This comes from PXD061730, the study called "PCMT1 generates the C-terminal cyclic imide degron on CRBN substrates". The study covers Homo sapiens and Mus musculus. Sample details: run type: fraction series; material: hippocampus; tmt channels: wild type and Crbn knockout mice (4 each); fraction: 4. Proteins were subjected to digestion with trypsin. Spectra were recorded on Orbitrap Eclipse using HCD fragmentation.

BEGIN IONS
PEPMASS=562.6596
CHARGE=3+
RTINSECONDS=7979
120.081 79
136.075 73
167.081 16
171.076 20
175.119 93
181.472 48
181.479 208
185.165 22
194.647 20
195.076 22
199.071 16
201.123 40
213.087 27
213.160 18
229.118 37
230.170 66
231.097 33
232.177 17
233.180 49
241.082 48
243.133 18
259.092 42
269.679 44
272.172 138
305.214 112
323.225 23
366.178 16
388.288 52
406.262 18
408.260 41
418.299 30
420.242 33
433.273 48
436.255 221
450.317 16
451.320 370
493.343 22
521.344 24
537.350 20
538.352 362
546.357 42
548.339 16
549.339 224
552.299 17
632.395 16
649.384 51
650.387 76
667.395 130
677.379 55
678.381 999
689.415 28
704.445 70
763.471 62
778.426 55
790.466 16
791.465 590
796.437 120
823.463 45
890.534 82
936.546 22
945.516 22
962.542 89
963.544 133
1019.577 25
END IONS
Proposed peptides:
* (tmtpro)-MLQ(deam)LVEESK(tmtpro): confident, 99%
Molecular formula: C62[13C]14H130N12[15N]4O23S
Calculated monoisotopic mass: 1684.9567 Da
Bonds covered: 8 of 8
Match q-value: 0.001
Source protein: Synaptosomal-associated protein 25 (SNAP25, P60880)
Taxon: Homo sapiens
Measured neutral mass: 1684.957 Da
Identified fragments: y1 at 451.32; y2 at 538.35; y2++ at 269.68; y3 at 667.40; y4 at 796.44; b1 at 436.26; b2 at 549.34; b3 at 678.38; b4 at 791.47; b5 at 890.53; b6 at 1019.58; y3-H2O at 649.38; y4-H2O at 778.43; a1 at 408.26; a2 at 521.34; a3 at 650.39; a4 at 763.47; internal-LV-CO at 185.17; internal-VE-CO at 201.12; internal-LV at 213.16; internal-VE at 229.12; internal-EE-CO at 231.10; internal-EE-H2O at 241.08; internal-LQ(deam) at 243.13; internal-EE at 259.09; whole tag at 305.21